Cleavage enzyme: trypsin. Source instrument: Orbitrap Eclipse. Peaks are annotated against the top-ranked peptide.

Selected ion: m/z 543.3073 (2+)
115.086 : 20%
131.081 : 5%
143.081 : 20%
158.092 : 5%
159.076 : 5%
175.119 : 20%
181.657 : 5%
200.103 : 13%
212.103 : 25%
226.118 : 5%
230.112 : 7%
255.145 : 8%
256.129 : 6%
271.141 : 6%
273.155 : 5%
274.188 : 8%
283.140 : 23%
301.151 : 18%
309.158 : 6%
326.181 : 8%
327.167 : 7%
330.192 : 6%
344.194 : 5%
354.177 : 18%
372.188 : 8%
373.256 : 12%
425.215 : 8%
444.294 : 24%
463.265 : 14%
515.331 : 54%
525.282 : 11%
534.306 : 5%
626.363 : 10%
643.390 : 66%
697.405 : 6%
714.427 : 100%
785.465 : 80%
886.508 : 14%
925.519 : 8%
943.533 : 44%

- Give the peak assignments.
  y1+ +R 175.119
y2+ +V 274.188
y3+ +V 373.256
y4+ +A 444.294
y5+ +A 515.331
y6+ +Q 643.390
y7+ +A 714.427
y8+ +A 785.465
y9+ +T 886.508
y10+ +G 943.533
b2+ +AA 143.081
b3+ +G 200.103
b4+ +T 301.151
b5+ +A 372.188
y1-NH3+ 158.092
y6-NH3+ 626.363
y7-NH3+ 697.405
y10-H2O+ 925.519
y10-H2O++ 463.265
b4-H2O+ 283.140
b5-H2O+ 354.177
b6-H2O+ 425.215
a2+ 115.086
a4+ 273.155
a5+ 344.194
p-H2O++ 534.306
internal GT-CO 131.081
internal GT 159.076
internal AGT-H2O 212.103
internal AGT 230.112
internal AAQ 271.141

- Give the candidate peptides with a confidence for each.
  AAGTAAQAAVVR
P(correct): 0.99